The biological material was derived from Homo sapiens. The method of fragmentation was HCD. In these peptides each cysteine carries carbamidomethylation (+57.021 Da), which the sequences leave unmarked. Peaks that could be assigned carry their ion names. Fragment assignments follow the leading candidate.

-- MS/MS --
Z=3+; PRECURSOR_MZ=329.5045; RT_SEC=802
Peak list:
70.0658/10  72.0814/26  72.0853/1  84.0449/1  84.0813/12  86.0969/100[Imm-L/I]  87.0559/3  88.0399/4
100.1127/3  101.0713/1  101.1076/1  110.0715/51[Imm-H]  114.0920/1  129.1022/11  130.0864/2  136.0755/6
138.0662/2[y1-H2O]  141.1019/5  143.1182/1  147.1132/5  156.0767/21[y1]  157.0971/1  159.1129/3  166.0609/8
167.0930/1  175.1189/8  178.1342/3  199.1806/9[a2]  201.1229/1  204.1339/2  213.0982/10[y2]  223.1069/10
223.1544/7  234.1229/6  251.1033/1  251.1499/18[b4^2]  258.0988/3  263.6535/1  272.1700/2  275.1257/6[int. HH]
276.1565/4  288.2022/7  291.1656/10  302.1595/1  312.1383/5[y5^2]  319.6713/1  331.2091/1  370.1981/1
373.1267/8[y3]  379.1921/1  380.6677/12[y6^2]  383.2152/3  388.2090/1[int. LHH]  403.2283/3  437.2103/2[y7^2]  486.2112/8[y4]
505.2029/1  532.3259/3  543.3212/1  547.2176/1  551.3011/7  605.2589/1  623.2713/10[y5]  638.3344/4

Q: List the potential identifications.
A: LLHHLCGH (0.99)

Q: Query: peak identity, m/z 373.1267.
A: That peak, m/z 373.1267, is y3: the last 3 residues (CGH), charge 1+.